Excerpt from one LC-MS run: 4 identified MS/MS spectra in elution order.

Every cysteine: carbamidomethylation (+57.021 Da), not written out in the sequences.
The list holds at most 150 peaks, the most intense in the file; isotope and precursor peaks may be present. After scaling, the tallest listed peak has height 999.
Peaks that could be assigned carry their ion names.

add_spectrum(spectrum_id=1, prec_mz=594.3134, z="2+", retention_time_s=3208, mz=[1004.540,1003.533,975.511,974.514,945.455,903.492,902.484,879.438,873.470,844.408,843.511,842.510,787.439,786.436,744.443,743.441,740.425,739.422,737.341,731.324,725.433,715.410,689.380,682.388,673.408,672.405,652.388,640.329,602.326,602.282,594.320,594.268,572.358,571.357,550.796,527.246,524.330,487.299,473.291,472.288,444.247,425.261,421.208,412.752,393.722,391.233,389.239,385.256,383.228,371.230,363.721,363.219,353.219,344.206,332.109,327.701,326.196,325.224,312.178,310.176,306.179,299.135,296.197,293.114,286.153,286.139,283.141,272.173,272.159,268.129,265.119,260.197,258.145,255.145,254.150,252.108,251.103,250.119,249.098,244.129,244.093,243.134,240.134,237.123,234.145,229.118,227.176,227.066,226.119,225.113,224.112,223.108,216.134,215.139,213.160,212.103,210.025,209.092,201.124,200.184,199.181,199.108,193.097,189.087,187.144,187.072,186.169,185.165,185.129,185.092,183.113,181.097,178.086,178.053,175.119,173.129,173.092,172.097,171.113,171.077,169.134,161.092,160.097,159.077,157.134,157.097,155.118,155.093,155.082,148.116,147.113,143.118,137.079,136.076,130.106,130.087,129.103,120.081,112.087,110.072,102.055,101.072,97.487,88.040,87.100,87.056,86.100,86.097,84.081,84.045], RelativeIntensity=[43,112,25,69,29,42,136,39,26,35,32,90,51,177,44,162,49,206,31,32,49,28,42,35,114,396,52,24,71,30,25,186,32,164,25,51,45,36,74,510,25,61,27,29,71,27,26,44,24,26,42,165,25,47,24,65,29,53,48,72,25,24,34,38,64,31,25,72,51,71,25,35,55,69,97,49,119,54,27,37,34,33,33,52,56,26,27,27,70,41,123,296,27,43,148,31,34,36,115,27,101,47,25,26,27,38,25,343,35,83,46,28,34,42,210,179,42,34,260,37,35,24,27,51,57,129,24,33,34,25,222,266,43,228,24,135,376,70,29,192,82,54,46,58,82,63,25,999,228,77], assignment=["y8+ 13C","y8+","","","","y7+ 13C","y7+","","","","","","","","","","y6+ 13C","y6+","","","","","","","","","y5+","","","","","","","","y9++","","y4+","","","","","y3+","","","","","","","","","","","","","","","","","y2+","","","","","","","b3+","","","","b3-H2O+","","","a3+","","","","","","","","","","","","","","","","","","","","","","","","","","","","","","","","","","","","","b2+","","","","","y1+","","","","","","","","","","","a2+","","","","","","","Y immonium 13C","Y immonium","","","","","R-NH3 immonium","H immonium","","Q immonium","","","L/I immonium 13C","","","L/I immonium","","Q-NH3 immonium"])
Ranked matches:
- SPTYSQVIHR (prob. 0.99)
PTMs: none
Calculated mass: 1186.6095 Da
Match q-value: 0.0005

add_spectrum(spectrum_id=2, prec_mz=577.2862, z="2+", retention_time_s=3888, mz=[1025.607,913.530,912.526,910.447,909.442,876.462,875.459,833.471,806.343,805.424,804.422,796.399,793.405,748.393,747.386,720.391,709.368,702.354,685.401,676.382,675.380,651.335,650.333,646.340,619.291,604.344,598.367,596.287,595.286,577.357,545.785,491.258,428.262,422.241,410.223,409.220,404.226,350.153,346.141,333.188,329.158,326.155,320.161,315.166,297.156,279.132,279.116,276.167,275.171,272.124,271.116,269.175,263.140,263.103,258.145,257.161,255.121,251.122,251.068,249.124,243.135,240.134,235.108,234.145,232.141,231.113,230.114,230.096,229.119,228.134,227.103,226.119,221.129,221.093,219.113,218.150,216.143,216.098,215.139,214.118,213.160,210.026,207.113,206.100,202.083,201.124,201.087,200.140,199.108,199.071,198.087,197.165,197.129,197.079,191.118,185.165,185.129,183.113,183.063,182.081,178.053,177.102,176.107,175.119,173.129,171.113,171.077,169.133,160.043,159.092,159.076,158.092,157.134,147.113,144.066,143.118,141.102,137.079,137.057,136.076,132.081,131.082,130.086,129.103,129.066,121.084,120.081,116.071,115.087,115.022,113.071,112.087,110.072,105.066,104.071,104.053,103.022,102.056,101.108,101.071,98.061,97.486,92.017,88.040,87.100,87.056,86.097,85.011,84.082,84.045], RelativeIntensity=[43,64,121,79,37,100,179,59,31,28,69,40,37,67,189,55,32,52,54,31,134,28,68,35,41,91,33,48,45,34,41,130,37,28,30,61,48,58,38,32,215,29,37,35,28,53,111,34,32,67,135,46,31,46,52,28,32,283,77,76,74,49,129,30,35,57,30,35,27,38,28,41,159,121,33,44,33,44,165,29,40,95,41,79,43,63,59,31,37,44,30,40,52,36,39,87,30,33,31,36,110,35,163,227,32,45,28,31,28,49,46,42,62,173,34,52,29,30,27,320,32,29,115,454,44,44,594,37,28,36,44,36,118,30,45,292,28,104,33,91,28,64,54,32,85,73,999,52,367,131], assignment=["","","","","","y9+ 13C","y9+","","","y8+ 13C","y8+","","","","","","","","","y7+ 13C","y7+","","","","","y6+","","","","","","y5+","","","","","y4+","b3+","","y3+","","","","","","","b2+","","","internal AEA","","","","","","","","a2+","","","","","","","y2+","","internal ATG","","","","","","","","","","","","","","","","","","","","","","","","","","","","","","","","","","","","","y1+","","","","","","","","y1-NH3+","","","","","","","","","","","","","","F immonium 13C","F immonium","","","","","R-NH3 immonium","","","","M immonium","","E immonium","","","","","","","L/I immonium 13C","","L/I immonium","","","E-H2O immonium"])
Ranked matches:
- MFAEALSATGR (prob. 0.99)
PTMs: none
Calculated mass: 1152.5597 Da
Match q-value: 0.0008

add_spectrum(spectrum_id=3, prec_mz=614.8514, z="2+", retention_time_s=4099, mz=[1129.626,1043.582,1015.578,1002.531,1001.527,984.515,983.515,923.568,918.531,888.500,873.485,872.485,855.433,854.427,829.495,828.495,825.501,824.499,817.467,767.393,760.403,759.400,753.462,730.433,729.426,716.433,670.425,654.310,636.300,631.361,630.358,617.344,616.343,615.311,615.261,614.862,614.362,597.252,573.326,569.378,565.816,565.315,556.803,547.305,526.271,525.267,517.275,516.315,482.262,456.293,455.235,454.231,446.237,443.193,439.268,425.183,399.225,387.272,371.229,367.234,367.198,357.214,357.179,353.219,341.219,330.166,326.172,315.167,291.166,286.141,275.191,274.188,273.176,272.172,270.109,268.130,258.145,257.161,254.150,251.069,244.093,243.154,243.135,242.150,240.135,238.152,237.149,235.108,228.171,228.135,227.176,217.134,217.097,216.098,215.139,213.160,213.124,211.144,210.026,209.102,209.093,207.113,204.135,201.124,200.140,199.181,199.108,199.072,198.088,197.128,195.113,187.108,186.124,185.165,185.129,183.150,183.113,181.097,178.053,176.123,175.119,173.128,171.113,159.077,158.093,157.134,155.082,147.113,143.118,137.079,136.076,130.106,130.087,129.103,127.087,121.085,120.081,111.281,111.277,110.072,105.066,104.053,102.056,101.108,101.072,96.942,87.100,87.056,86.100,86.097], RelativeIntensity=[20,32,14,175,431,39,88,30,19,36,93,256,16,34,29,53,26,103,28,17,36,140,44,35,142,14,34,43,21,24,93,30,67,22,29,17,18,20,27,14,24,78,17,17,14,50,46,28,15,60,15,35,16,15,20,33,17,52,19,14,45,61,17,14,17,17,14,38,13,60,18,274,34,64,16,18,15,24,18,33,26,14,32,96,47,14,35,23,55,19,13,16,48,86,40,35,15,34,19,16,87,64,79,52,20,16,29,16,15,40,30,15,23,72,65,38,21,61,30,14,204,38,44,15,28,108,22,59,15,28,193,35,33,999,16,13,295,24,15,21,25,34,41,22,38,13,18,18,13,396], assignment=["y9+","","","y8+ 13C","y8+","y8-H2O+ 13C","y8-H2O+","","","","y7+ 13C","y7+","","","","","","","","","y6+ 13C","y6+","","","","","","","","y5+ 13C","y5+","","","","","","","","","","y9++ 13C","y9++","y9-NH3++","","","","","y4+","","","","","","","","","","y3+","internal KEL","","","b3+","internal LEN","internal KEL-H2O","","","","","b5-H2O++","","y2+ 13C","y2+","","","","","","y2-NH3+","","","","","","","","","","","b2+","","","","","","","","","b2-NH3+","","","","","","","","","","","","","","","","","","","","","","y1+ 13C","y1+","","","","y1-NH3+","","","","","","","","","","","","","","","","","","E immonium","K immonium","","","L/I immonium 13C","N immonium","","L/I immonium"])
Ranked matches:
- VKELENELVR (prob. 0.99)
PTMs: none
Calculated mass: 1227.6823 Da
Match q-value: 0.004

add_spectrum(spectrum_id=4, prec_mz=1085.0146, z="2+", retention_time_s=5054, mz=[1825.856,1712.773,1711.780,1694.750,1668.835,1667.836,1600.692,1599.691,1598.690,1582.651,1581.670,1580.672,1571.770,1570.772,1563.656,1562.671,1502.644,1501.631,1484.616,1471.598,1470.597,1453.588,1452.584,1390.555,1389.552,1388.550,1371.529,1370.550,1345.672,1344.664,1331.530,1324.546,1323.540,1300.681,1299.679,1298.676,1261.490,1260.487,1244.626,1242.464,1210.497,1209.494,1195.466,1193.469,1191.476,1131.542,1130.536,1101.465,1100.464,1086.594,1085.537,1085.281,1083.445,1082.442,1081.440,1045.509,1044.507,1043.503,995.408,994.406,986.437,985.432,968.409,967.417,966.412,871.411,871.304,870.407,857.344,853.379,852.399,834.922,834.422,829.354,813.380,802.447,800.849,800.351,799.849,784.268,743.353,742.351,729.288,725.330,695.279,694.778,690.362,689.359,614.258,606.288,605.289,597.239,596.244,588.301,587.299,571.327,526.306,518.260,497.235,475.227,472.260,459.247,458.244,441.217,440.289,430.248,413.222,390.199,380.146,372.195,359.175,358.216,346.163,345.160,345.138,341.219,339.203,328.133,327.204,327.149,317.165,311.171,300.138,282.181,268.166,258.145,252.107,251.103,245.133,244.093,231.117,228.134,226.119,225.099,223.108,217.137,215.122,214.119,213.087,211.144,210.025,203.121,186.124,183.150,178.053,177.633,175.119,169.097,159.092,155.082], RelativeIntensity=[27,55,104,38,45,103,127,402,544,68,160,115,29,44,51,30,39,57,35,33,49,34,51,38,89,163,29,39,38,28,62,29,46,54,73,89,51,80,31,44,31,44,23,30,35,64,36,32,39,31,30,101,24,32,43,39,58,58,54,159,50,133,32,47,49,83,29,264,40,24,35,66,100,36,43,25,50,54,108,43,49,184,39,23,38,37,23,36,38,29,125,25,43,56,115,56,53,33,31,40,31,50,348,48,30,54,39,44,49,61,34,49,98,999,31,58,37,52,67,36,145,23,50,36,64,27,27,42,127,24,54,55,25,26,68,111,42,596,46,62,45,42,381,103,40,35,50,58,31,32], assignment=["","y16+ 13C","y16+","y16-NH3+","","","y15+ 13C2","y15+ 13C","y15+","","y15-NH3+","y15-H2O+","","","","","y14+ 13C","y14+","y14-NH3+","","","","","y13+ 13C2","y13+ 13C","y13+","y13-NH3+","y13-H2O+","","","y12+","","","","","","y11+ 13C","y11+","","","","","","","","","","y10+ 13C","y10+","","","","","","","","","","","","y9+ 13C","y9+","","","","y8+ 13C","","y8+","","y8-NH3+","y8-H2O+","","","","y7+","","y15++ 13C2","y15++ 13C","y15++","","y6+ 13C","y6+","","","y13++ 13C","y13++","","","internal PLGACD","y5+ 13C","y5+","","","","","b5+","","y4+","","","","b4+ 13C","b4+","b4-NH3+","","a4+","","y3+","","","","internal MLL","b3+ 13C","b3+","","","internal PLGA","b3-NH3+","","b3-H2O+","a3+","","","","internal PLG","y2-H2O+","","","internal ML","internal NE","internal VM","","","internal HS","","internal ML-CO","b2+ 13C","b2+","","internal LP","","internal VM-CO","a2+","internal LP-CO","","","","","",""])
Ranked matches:
- NVMLLPLGACDDGAHSQNEK (prob. 0.99)
PTMs: only the fixed ones
Calculated mass: 2167.9990 Da
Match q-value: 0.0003

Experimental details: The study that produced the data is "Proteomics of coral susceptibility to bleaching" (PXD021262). The enzyme used for digestion was trypsin. The instrument in this experiment was Q Exactive; ions were fragmented by HCD.